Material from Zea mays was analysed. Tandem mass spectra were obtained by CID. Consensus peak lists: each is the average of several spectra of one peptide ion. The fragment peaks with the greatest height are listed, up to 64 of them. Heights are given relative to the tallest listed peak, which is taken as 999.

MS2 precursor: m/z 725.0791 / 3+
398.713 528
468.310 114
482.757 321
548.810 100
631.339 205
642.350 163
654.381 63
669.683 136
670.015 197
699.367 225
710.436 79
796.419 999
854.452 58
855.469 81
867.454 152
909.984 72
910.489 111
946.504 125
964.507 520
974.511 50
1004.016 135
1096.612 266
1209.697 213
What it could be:
* LLQLIEKEEIPAPGPIEQR | confident, 99%
Calculated monoisotopic mass: 2172.2154 Da; Explained intensity: 81%; Stretches of unproven order: L1-Q3, I5-E6, K7-E9, P15-R19
Peak labels:
ion	m/z
y7++	398.713
b4+	468.310
y9++	482.757
b9++	548.810
y5+	642.350
y6+	699.367
b6+	710.436
y7+	796.419
y8+	867.454
y16++	909.984
y16++ 13C	910.489
y9-H2O+	946.504
y9+	964.507
b9+	1096.612
b10+	1209.697